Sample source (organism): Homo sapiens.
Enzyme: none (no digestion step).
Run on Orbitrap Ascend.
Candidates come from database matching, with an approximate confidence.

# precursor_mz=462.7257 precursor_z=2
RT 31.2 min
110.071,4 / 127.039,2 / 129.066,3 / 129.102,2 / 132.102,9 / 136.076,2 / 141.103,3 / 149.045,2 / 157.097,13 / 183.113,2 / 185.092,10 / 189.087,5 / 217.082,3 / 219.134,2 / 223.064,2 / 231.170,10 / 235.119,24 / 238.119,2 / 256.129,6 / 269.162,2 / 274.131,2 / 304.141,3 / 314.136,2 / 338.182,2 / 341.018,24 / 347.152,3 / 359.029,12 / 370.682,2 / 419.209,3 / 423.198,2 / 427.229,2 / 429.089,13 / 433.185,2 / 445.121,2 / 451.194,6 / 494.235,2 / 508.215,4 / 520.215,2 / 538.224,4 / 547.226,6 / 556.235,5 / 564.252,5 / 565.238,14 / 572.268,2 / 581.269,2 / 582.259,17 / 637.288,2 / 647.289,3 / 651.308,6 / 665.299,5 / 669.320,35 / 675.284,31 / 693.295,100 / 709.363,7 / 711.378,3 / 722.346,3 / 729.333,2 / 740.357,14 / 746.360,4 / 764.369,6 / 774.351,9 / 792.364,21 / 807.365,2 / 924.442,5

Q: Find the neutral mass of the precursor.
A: A neutral mass of 923.437 Da follows from (m/z − 1.00728) × 2.

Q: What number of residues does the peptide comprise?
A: The peptide has 9 residues.

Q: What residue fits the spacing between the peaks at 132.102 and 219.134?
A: The match is serine (S): gap 87.032, residue mass 87.032.

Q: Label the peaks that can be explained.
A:
| m/z | ion |
|---|---|
| 132.102 | y1 +L |
| 219.134 | y2 +S |
| 572.268 | y5 +TDH |
| 669.320 | y6 +P |
| 740.357 | y7 +A |
| 370.682 | y7(2+) |
| 419.209 | y8(2+) +P |
| 185.092 | b2 +SP |
| 256.129 | b3 +A |
| 338.182 | y3-H2O |
| 651.308 | y6-H2O |
| 722.346 | y7-H2O |
| 238.119 | b3-H2O |
| 157.097 | a2 |
| 924.442 | prec |
| 314.136 | int PTD |
| 451.194 | int PTDH |
| 538.224 | int PTDHS |
| 110.071 | immonium H |

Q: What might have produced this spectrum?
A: SPAPTDHSL
Est. probability: 99%

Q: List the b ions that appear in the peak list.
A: b2 and b3.

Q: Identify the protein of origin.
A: Teneurin-4 (TENM4, Q6N022), residues 212 to 220.

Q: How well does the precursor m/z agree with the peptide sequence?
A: Expected m/z 462.7247; deviation +2.1 ppm.